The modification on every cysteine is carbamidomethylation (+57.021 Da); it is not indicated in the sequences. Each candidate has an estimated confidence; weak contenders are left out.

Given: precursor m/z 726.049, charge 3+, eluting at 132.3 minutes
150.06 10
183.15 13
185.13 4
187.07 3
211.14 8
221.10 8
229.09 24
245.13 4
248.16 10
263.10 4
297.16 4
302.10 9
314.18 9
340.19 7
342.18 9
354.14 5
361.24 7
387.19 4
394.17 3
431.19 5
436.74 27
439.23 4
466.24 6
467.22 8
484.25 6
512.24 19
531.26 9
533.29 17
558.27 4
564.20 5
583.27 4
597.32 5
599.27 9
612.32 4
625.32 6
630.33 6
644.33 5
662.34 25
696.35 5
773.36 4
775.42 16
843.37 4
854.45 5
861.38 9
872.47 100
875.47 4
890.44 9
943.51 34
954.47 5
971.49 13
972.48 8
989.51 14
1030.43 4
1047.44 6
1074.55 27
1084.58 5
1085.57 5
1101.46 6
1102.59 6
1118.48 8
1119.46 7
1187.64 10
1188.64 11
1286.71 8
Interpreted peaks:
ion	m/z
y8	872.47
y9	943.51
y10	1074.55
y8++	436.74
y6	662.34
b3	229.09
internal-PLEGD	512.24
y5	533.29
y7	775.42
b11	989.51
internal-PL-CO	183.15
b11-H2O	971.49
y11	1187.64
y2	248.16
internal-EGD	302.10
b4	342.18
b10	890.44
a4	314.18
b11-NH3	972.48
y12	1286.71
internal-PL	211.14
internal-PLE	340.19
y3	361.24
internal-PLEGDI	625.32
b12	1102.59
b12-NH3	1085.57
y6-H2O	644.33
b12-H2O	1084.58
internal-GDIT	387.19
b6-H2O	558.27
b9-H2O	773.36
internal-IM	245.13
internal-EG	187.07
Suggested sequence: GGNLSFGTGVVIMAPLEGDITK
Match confidence: 99%
Modifications: none
Elemental formula: C96H158N24O31S
Monoisotopic mass: 2175.1246 Da
Explained intensity: 72%
Bonds covered: 12 of 21
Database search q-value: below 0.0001
From protein: Uncharacterized protein (B9G79_09075, A0A1Z3NDC5)
Species: Bdellovibrio bacteriovorus
Observed mass: 2175.125 Da

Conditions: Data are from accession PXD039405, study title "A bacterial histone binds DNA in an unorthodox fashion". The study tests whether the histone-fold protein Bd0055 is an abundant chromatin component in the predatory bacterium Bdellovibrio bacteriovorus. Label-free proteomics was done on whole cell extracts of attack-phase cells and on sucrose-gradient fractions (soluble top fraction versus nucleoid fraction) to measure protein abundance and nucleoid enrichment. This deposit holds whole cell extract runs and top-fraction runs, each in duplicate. Experimental condition: organism: Bdellovibrio bacteriovorus; material: cells; extract: whole cell extract; method: Q Exactive, HCD, 120 min gradient. The proteins had been digested by trypsin. Precursors were fragmented using HCD.